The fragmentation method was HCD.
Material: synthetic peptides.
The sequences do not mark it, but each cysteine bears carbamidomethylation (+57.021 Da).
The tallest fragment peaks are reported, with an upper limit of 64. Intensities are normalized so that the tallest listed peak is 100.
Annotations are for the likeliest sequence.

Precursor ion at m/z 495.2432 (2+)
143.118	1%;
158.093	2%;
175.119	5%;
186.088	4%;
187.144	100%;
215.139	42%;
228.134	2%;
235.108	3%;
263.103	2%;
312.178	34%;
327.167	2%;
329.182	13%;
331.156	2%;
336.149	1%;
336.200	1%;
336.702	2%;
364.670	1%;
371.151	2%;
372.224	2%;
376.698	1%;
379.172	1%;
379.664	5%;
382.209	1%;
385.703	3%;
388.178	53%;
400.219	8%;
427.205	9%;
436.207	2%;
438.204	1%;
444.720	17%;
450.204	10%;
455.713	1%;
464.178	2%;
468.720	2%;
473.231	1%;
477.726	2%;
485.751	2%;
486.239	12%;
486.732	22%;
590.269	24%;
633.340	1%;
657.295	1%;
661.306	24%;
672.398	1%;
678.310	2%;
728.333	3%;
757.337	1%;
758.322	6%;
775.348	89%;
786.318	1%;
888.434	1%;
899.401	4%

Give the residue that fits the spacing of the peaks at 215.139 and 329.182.
Spacing 114.043 -> asparagine (N), residue mass 114.043.

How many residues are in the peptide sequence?
Number of residues: 8.

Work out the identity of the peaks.
  158.093 y(1)-NH3+
  175.119 y(1)+
  186.088 int(NA)
  187.144 a(2)+
  215.139 b(2)+
  228.134 int(LN)
  235.108 int(AY)
  312.178 y(2)+
  329.182 b(3)+
  331.156 y(5)++
  372.224 a(4)+
  379.172 y(6)-H2O++
  379.664 y(6)-NH3++
  382.209 b(4)-H2O+
  388.178 y(6)++
  400.219 b(4)+
  427.205 y(3)+
  436.207 y(7)-NH3++
  444.720 y(7)++
  464.178 int(NAYD)
  486.239 precursor-H2O++
  486.732 precursor-NH3++
  590.269 y(4)+
  661.306 y(5)+
  678.310 b(6)+
  757.337 y(6)-H2O+
  758.322 y(6)-NH3+
  775.348 y(6)+
  888.434 y(7)+

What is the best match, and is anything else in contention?
  TLNAYDHR	0.99

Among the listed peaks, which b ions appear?
b2, b3, b4 and b6.